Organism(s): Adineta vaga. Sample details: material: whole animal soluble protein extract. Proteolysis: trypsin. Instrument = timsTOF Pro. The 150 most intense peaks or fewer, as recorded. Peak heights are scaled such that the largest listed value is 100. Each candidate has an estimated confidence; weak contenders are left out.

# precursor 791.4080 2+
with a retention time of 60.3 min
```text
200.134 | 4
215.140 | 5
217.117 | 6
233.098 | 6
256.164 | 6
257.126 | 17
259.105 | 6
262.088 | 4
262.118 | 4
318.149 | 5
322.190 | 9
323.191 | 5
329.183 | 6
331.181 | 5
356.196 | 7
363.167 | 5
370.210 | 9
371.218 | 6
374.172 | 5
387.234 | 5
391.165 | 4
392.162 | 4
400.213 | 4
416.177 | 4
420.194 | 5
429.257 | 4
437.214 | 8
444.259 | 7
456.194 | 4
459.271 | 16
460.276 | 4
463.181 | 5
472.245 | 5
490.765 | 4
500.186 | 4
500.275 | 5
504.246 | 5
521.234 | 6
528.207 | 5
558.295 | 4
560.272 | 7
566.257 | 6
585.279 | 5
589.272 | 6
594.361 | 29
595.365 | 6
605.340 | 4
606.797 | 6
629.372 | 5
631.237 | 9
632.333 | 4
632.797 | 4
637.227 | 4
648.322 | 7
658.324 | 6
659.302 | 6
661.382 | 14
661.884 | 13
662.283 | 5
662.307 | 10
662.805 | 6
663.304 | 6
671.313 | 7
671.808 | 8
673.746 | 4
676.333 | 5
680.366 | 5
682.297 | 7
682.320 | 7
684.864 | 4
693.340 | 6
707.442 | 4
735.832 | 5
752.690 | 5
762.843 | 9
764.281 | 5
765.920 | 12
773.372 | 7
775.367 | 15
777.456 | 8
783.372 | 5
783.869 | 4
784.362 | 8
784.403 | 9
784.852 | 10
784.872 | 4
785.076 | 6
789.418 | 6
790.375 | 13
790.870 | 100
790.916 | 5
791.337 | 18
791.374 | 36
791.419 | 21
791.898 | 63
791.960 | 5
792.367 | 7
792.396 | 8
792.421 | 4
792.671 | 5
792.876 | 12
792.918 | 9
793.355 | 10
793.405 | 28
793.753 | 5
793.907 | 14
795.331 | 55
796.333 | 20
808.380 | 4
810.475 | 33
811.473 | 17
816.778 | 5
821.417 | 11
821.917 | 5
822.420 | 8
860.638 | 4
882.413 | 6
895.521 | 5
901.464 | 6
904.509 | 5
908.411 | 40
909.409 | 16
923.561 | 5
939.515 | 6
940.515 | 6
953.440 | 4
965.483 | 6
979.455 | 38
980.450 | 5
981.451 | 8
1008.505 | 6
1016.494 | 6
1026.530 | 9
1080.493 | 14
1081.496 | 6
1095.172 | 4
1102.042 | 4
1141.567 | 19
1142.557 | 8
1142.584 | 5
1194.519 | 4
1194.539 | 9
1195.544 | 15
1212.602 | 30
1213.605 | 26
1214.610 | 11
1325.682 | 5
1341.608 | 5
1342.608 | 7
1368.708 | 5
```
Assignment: NAAIAN[Deamidated]SYFAVGINR [0.80]
Measured neutral mass: 1580.801 Da
Identified fragments: 459.271 = y4, 629.372 = y6 +AV, 939.515 = y8 +YF, 1026.530 = y9 +S, 1141.567 = y10 +N[Deamidated], 1212.602 = y11 +A, 606.797 = y11 2+, 1325.682 = y12 +I, 257.126 = b3 +NAA, 370.210 = b4 +I, 953.440 = b9, 460.276 = y4 13C, 940.515 = y8 13C, 1213.605 = y11 13C, 1214.610 = y11 13C2